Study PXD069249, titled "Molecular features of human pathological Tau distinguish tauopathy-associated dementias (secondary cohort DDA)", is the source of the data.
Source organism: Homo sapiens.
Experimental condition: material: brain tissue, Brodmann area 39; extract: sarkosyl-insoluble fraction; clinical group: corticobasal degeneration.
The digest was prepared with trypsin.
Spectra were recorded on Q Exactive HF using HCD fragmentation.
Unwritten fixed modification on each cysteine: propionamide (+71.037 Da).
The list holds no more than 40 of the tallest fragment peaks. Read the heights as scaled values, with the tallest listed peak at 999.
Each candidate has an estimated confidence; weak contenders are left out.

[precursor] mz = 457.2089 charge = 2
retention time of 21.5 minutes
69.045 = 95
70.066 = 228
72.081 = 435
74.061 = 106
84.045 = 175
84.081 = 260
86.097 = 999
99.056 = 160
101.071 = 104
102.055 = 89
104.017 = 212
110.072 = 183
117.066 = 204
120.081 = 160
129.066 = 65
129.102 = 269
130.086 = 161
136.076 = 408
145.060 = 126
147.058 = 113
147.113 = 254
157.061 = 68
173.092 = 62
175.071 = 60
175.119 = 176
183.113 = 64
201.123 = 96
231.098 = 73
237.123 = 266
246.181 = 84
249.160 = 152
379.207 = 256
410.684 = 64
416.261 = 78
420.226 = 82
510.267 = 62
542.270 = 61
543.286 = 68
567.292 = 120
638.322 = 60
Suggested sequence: GSSDFCVK, near certain, 99%
Elemental formula: C38H60N10O14S; Calculated mass: 912.4011 Da; Intensity explained: 32%; Bonds covered: 5 of 7; Protein's organism: Homo sapiens; Stretches of unproven order: G1-S2, S3-D4
Peak labels:
72.08 → imm V
84.08 → imm K-NH3
117.07 → a2
120.08 → imm F
129.10 → y1-H2O
130.09 → y1-NH3
145.06 → b2
147.11 → y1
246.18 → y2
420.23 → y3
567.29 → y4